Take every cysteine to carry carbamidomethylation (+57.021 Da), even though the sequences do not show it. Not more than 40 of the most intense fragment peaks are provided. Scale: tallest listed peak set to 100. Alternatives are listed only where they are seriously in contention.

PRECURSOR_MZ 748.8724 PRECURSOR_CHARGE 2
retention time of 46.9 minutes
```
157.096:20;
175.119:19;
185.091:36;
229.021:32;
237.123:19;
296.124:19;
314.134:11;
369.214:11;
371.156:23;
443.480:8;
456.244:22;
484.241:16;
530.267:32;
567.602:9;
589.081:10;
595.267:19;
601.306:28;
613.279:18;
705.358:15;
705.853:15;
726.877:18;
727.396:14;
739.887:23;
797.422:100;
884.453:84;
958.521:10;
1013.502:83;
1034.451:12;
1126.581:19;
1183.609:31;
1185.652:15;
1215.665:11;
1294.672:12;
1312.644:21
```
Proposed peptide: SPEGLESPVAGPSNR
Probability correct: 0.99
Calculated mass: 1495.7267 Da | Error: +2.4 ppm | Protein match: E3 ubiquitin-protein ligase HECW1 (HECW1, Q76N89) | Position in protein: 783-797 | Species: Homo sapiens | Measured neutral mass: 1495.730 Da | Residues whose order the peaks leave open: P8-V9, G11-N14
Identified fragments: {"157.096": "a2", "175.119": "y1", "185.091": "b2", "296.124": "b3-H2O", "314.134": "b3", "371.156": "b4", "456.244": "a5", "484.241": "b5", "530.267": "y5", "595.267": "b6-H2O", "601.306": "y6", "613.279": "b6", "705.358": "y14++", "797.422": "y8", "884.453": "y9", "1013.502": "y10", "1126.581": "y11", "1183.609": "y12", "1312.644": "y13"}

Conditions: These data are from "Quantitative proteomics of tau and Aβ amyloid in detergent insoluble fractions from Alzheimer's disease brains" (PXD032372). Sampled organism(s): Homo sapiens. Proteins were subjected to digestion with trypsin. MS/MS on Orbitrap Eclipse, fragmentation by HCD.